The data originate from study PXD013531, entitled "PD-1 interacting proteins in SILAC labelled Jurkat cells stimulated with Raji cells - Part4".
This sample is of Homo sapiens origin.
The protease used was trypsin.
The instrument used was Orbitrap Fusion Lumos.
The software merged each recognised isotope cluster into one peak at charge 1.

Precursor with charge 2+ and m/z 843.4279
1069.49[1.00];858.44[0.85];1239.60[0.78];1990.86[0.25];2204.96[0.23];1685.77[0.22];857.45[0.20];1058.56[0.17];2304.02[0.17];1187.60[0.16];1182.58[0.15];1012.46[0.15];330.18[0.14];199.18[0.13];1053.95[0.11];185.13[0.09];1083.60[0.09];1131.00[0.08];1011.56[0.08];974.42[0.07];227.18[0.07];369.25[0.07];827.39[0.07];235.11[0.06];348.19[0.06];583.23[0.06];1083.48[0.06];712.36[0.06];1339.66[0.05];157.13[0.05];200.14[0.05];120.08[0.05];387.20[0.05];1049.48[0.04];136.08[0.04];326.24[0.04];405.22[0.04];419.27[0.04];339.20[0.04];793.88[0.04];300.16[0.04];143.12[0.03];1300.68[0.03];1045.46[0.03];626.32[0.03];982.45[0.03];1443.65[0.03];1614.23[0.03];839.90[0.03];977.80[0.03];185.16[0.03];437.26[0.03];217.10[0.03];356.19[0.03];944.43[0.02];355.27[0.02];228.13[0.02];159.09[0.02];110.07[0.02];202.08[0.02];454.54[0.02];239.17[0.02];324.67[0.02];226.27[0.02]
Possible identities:
1. FSLVGIGGQDLNEGNR[Label:13C(6)15N(4)]: 0.99
Molecular formula: C65[13C]6H114N18[15N]4O25
Theoretical neutral mass: 1684.8408 Da
Share of listed intensity explained: 39%
Species: Homo sapiens
Neutral mass: 1684.841 Da
Order not shown by the fragments: F1-S2, G8-Q9, L11-E13, G14-N15
Peak annotations: Imm-F (120.08), y1+ (185.13), b2-H2O+ (217.10), internal GIG (228.13), b2+ (235.11), b3-H2O+ (330.18), b3+ (348.19), y3+ (356.19), y6+ (712.36), y7+ (827.39), y9+ (1012.46), y10+ (1069.49), y11+ (1182.58), y12+ (1239.60)